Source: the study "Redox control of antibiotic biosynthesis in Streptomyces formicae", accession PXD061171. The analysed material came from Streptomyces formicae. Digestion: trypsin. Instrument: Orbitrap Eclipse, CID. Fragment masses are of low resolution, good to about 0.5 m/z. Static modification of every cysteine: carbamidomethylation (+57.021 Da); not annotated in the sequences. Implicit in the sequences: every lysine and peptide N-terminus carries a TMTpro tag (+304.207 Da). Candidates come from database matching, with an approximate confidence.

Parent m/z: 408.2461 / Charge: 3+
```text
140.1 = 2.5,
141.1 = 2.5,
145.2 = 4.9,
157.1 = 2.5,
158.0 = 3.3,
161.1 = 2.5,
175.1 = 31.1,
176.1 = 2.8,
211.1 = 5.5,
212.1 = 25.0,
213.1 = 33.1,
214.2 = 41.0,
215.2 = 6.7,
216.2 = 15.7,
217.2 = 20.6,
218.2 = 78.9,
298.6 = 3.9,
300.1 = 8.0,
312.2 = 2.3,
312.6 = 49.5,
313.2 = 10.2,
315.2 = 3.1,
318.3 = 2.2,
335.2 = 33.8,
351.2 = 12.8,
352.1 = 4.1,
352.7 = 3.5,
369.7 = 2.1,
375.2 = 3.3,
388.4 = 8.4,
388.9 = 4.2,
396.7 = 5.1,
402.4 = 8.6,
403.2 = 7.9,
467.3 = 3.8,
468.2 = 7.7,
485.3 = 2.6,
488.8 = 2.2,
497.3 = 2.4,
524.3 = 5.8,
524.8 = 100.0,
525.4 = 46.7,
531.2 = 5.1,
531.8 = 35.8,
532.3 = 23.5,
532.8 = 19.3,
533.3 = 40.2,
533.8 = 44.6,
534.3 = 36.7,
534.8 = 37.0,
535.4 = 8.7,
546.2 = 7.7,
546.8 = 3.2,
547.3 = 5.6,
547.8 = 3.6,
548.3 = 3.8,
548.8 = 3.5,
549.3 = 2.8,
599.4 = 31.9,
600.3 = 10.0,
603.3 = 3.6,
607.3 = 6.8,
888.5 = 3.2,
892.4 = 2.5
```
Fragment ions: {"y1 +R": 175.1, "y5": 599.4, "b1 +Y": 468.2, "b2^2+ +R": 312.6, "b5^2+ +PVL": 467.3, "b6^2+ +D": 524.8, "y1-H2O": 157.1, "b2-NH3": 607.3, "y5 M+1": 600.3}
Assignment: YRPVLDR, probability 95%
Modified residues: only the fixed ones; Molecular formula: C49[13C]7H92N14[15N]2O14; Calculated mass: 1221.7154 Da; Precursor error: +0.8 ppm; Backbone bonds with an ion: 4 of 6; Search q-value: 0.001; From protein: Tricorn protease homolog (KY5_2665c, A0A291Q885); Position in protein: 717-723; Species: Streptomyces formicae; Stretches of unproven order: P3-L5